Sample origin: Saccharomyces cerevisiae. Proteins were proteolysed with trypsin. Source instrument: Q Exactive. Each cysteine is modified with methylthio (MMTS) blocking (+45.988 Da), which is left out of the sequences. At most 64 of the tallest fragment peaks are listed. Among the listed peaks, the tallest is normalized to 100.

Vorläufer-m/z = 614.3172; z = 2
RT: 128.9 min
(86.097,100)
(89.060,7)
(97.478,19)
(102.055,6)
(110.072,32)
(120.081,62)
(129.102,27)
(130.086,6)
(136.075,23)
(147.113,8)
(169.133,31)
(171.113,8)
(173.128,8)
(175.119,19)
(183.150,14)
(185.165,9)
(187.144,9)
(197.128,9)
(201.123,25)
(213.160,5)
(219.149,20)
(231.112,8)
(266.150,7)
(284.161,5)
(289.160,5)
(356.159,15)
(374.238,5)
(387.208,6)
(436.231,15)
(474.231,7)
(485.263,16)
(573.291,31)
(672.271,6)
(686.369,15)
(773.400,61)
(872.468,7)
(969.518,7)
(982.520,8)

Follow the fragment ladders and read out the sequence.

Precursor m/z 614.3172, charge 2+, neutral mass 1226.620 Da.

y series, read from the C-terminus, beginning at water plus a proton (19.018):
y1 175.119: +156.101 = R
y2 289.160: +114.041 = N
y3 436.231: +147.071 = F
y4 573.291: +137.060 = H
y5 686.369: +113.078 = L/I
y6 773.400: +87.031 = S
y7 872.468: +99.068 = V
y8 969.518: +97.050 = P
Last y -> MH+ (whole peptide): 258.11 = a stretch that the mass alone does not identify

Partial sequence: {258.11}PVSLHFNR. Mass does not tell L from I, so L stands for either.

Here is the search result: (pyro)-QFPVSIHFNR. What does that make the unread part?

258.11 = (pyro)-QF (calculated 258.100)
Total: 1226.620 Da calculated, 1226.620 Da from the precursor.

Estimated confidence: confident, 99%
Fragment matches:
y(1)	175.119
y(2)	289.160
y(3)	436.231
y(4)	573.291
y(5)	686.369
y(6)	773.400
y(6)++	387.208
y(7)	872.468
y(8)	969.518
y(8)++	485.263
b(3)	356.159
a(2)	231.112
internal PV-CO	169.133
internal SI-CO	173.128
internal PV	197.128
internal SI	201.123
internal PVS-H2O	266.150
internal PVS	284.161
L/I immonium	86.097
H immonium	110.072
F immonium	120.081